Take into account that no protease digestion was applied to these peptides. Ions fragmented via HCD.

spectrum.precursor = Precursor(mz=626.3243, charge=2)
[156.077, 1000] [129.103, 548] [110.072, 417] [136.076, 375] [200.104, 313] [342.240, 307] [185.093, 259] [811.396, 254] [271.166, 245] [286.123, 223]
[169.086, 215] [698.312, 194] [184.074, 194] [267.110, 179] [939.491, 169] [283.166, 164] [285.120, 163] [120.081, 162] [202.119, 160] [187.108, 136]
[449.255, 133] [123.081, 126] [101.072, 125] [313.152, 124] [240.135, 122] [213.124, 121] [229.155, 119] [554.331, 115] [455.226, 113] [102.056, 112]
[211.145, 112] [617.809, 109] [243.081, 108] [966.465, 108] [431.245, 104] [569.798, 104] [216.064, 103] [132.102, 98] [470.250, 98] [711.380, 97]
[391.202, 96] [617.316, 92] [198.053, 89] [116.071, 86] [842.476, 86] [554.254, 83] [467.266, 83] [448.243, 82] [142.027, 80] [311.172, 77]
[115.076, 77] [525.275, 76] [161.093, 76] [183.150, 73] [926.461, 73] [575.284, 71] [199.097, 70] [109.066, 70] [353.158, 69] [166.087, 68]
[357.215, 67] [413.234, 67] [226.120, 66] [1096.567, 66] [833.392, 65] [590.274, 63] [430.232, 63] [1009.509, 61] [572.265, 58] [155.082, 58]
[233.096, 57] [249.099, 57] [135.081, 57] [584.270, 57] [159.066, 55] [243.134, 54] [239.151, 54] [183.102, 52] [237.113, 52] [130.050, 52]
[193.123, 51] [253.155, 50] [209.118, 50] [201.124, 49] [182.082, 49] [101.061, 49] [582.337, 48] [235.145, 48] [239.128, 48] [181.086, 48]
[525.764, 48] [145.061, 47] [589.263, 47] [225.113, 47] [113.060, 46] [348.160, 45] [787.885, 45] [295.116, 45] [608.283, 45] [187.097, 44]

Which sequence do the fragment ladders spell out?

The uncharged mass of the precursor at m/z 626.3243 (2+) is 1250.634 Da.

For the y series, read from the C-terminus and start from water plus a proton (19.018):
y1 156.077: +137.059 = H
y2 285.120: +129.043 = E
y4 455.226: +170.106 = a gap consistent with A + V, or G + L/I
y5 584.270: +129.044 = E
y6 698.312: +114.042 = N
y7 811.396: +113.084 = L/I
y8 939.491: +128.095 = K
From the end of the y ladder to the whole peptide (MH+): 312.15 = an unresolved gap

b ladder, read from the N-terminal end, beginning with a proton (1.007):
b2 185.093: +184.086 = a gap consistent with P + S
b3 313.152: +128.059 = Q
b5 554.331: +241.179 = a gap consistent with K + L/I
b? 1096.567: +542.236 = an unresolved gap
End of the b ladder to MH+ - H2O: 137.06 = H

Result: <gap 184.086>QKLNE<gap 170.106>EH, incomplete where a mass is shown. Any L could be I.

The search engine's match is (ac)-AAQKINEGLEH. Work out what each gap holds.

The gap of 184.086 is (ac)-AA, calculated 184.085.
The gap of 170.106 is GL, calculated 170.106.
Whole peptide: calculated 1250.626 Da, measured 1250.634.

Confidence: near certain, 99%
Interpreted peaks: 156.077 y1 +H, 285.120 y2 +E, 455.226 y4 +GL, 584.270 y5 +E, 698.312 y6 +N, 811.396 y7 +I, 939.491 y8 +K, 470.250 y8(2+), 569.798 y10(2+) +AQ, 185.093 b2 +(ac)-AA, 313.152 b3 +Q, 554.331 b5 +KI, 1096.567 b10, 267.110 y2-H2O, 525.275 y9-H2O(2+), 525.764 y9-NH3(2+), 617.316 precursor-H2O(2+), 617.809 precursor-NH3(2+), 101.072 immonium Q, 102.056 immonium E, 110.072 immonium H